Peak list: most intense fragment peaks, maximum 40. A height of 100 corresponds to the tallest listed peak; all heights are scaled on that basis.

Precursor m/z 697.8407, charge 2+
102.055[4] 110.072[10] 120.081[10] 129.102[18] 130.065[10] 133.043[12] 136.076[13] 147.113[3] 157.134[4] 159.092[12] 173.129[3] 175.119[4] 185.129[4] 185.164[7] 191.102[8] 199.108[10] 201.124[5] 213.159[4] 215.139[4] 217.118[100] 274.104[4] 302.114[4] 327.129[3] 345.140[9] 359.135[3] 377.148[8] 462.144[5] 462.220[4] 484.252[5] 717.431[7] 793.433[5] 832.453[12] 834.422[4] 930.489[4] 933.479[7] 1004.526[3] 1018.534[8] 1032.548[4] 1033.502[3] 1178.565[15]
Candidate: KTIQFVDWC[Carbamidomethyl]PT 75%
Neutral mass: 1393.667 Da
Marked peaks: 217.118 = y2, 1178.565 = b9, 133.043 = imm. C(cam), 159.092 = imm. W, 832.453 = b7, 199.108 = y2-H2O, 120.081 = imm. F, 377.148 = y3, 1018.534 = b8, 717.431 = b6, 462.144 = internal DWC[Carbamidomethyl], 215.139 = internal TI, 302.114 = internal DW, 102.055 = y1-H2O, 359.135 = y3-H2O

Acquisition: Sampled organism(s): Nematostella vectensis. Protease: trypsin. The mass spectrometer used for acquisition was Q Exactive. The peak lists were processed by MaxQuant, which moves fragments of known charge to their 1+ m/z.